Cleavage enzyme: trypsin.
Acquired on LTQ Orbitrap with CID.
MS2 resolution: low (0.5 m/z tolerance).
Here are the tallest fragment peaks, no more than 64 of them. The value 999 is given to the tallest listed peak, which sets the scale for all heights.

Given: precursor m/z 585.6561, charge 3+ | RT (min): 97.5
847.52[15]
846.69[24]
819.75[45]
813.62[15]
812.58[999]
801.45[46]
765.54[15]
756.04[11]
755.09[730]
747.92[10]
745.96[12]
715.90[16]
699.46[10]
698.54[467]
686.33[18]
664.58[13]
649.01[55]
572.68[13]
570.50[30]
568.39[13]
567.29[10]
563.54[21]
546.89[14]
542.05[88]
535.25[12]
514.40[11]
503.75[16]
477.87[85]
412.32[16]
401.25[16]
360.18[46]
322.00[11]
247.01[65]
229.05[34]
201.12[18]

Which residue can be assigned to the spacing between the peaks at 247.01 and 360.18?
The two peaks differ by 113.17; this matches leucine or isoleucine (L/I), residue mass 113.08.

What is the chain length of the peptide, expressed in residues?
15 residues in total.

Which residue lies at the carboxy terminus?
L/I, leucine or isoleucine.

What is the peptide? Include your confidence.
VKESLEDPERLVLDL (near certain)

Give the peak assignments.
m/z 247.01: y2+ +DL
m/z 360.18: y3+ +L
m/z 477.87: y8++
m/z 801.45: b7+
m/z 649.01: b11++
m/z 698.54: b12++ +V
m/z 755.09: b13++ +L
m/z 812.58: b14++ +D
m/z 542.05: b14+++
m/z 229.05: y2-H2O+

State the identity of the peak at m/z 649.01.
m/z 649.01 is b11++: the first 11 residues (VKESLEDPERL), charge 2+.

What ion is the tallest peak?
m/z 812.58, ion b14++, the first 14 residues (VKESLEDPERLVLD), charge 2+.

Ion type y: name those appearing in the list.
y2, y3 and y8.